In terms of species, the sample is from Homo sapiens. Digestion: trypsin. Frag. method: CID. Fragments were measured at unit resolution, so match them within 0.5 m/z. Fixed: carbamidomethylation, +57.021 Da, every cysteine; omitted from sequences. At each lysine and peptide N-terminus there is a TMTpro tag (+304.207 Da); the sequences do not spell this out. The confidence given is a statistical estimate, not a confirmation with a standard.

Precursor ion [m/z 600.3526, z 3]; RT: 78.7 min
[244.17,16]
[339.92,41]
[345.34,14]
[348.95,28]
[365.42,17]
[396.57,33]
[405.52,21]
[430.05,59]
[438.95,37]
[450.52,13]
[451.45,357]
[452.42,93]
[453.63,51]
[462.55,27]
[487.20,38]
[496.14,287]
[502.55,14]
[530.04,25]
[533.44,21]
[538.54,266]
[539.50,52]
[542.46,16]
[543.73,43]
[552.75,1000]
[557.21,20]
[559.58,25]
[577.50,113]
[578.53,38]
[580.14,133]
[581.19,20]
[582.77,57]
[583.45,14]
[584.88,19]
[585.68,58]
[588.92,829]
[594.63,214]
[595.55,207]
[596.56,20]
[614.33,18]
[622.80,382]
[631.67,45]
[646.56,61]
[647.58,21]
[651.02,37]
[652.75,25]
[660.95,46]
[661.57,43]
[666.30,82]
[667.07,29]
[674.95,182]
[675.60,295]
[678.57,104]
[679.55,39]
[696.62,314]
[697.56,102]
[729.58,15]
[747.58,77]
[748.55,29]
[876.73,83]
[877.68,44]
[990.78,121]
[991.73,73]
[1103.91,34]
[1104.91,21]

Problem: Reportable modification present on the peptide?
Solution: None.

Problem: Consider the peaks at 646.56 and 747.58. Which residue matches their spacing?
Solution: Gap 101.02: threonine (T), residue mass 101.05.

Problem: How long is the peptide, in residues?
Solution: 11 residues long.

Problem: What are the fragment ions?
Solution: {"451.45": "y1", "538.54": "y2", "595.55": "y3", "696.62": "y4", "348.95": "y4^2", "405.52": "y5^2", "462.55": "y6^2", "533.44": "b2", "646.56": "b3", "747.58": "b4", "876.73": "b5", "438.95": "b5^2", "990.78": "b6", "496.14": "b6^2", "1103.91": "b7", "552.75": "b7^2", "631.67": "b9^2", "674.95": "b10^2", "678.57": "y4-18", "430.05": "b5-18^2", "622.80": "b9-18^2", "666.30": "b10-18^2", "577.50": "y8^2 or y3-18", "452.42": "y1 iso1", "539.50": "y2 iso1", "596.56": "y3 iso1", "647.58": "b3 iso1", "697.56": "y4 iso1", "748.55": "b4 iso1", "877.68": "b5 iso1", "991.73": "b6 iso1", "1104.91": "b7 iso1"}

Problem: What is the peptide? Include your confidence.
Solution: LDLTENLTGSK [0.99]

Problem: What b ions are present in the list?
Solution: b2, b3, b4, b5, b6, b7, b9 and b10.

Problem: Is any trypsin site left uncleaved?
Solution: Count: 0.